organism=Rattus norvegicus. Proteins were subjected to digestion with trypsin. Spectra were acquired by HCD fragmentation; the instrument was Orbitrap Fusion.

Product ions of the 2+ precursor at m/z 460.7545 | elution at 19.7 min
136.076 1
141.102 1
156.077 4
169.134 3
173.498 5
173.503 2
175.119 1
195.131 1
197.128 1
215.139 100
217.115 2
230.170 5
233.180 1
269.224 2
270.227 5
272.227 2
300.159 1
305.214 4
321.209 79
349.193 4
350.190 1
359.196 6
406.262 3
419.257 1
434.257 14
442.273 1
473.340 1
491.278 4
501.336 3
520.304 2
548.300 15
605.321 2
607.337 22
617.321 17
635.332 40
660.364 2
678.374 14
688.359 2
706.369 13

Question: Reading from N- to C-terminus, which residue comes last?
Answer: V, that is, valine.

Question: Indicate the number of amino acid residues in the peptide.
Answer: 7 residues.

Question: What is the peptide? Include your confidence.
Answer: [+304.2071]-EGGSAPV
P(correct): 98%

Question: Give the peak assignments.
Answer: {"215.139": "y2", "434.257": "b1", "491.278": "b2", "548.300": "b3", "635.332": "b4", "706.369": "b5", "197.128": "y2-H2O", "617.321": "b4-H2O", "688.359": "b5-H2O", "406.262": "a1", "520.304": "a3", "607.337": "a4", "678.374": "a5", "305.214": "whole tag"}

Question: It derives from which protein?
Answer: Cd99 protein (Cd99, B4F7A5), residues 159 to 165.